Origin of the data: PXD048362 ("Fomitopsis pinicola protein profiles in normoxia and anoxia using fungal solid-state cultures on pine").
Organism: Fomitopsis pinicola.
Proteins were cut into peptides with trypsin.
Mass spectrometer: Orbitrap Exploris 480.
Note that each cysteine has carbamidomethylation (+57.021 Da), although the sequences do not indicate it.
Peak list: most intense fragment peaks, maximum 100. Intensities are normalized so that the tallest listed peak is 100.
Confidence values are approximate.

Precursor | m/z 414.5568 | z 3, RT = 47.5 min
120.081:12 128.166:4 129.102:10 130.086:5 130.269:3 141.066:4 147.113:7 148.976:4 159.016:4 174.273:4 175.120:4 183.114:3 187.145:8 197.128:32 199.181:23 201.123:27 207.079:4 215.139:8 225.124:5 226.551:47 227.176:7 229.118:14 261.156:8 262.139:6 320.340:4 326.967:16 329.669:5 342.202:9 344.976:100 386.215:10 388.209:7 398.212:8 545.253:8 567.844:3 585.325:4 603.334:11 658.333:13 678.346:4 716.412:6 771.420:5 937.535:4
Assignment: ELDLLLM(ox)HNK (prob. 99%)
Mods: oxidation on M7 | Error: +0.0 ppm | Intensity explained: 20% | Neutral mass: 1240.649 Da | Stretches of unproven order: E1-L4
Matched peaks:
129.102  y1-H2O
130.086  y1-NH3
147.113  y1
215.139  a2
225.124  b2-H2O
261.156  y2
329.669  y5++
386.215  y6++
398.212  y3
545.253  y4
658.333  y5
771.420  y6